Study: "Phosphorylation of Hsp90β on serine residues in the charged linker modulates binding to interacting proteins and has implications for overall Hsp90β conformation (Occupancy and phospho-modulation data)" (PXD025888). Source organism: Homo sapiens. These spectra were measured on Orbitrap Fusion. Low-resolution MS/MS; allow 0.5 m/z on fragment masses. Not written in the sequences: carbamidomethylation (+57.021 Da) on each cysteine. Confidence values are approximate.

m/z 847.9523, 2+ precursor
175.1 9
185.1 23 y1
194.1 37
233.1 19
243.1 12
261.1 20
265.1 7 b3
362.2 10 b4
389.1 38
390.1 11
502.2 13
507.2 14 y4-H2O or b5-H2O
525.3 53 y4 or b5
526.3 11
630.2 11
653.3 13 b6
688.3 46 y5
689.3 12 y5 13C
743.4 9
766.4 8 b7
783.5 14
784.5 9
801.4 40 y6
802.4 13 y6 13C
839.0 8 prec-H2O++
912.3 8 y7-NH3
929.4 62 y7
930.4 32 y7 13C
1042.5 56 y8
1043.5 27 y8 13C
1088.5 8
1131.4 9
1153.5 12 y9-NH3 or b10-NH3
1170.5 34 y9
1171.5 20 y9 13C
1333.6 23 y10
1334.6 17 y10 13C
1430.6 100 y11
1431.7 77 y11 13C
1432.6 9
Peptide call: AGK(+8.01)PYQLQIYPNER(+10.01) [very strong, 99%]
Elemental formula: C64[13C]12H117N15[15N]6O22
Calculated monoisotopic mass: 1693.8907 Da
Error: -0.4 ppm
Share of listed intensity explained: 75%
Taxon: Homo sapiens
Residues the ladder does not order: A1-K3, Y10-E13